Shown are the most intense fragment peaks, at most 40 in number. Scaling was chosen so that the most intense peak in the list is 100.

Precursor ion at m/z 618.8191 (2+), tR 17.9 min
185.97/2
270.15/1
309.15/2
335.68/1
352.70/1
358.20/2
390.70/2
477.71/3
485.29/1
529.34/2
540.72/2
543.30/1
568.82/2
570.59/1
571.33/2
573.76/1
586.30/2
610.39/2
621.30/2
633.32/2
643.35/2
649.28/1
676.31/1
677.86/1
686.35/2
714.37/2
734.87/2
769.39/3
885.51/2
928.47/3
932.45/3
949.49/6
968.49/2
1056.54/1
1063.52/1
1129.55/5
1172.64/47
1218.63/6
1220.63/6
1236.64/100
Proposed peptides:
1. VSTVM(ox)DTVGRR (uncertain, 60%)
2. other (uncertain, 40%)
Precursor neutral mass: 1235.624 Da
Peak assignments:
571.33 y5-NH3
649.28 b6
686.35 y6-NH3
932.45 y8-NH3
949.49 y8
1236.64 parent

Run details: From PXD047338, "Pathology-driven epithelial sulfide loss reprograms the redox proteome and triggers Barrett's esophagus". organism=Homo sapiens. Experimental condition: material: esophageal biopsy. Digestion was done with trypsin. MS used: timsTOF Pro 2.